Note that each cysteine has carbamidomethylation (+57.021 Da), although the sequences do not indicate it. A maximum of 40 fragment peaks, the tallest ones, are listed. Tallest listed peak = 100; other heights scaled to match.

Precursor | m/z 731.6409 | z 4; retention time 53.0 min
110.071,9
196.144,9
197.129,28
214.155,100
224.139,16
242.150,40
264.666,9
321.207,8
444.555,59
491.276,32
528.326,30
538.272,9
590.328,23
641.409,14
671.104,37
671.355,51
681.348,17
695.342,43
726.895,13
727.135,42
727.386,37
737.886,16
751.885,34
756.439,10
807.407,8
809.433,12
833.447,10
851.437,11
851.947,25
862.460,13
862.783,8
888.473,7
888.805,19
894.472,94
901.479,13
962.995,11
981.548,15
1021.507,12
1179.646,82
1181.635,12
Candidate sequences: {"QLPSAGPDKNLVTGDHIPTPQDLPQRK isolated at M+1": "85%"}
Modified residues: none
Share of listed intensity explained: 72%
Protein: Alpha-endosulfine (ENSA, O43768)
Protein positions: 81-107
Measured neutral mass: 2922.534 Da (M+1 peak)
Order not shown by the fragments: Q1-L2, P3-A5, G6-K9, N10-L11, T13-I17, P18-T19, P20-Q21, P24-K27
Labelled peaks:
imm(H): 110.07
a2: 214.16
b2-H2O: 224.14
b2: 242.15
y4(2+): 264.67
y5(2+): 321.21
y8(2+): 491.28
y4: 528.33
y10(2+): 590.33
y5: 641.41
y25(4+): 671.10
y25(4+) isotope: 671.36
b14-NH3(2+): 681.35
p-H2O(4+): 726.90
p-NH3(4+): 727.14
p-NH3(4+) isotope: 727.39
y6: 756.44
b16-NH3(2+): 807.41
y22(3+): 809.43
y15(2+): 851.95
b9: 894.47
y16(2+): 901.48
b19-NH3(2+): 963.00
y8: 981.55
y10: 1179.65

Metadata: Taxon: Homo sapiens. Peptides were produced with trypsin as the protease. The experiment used HCD for fragmentation.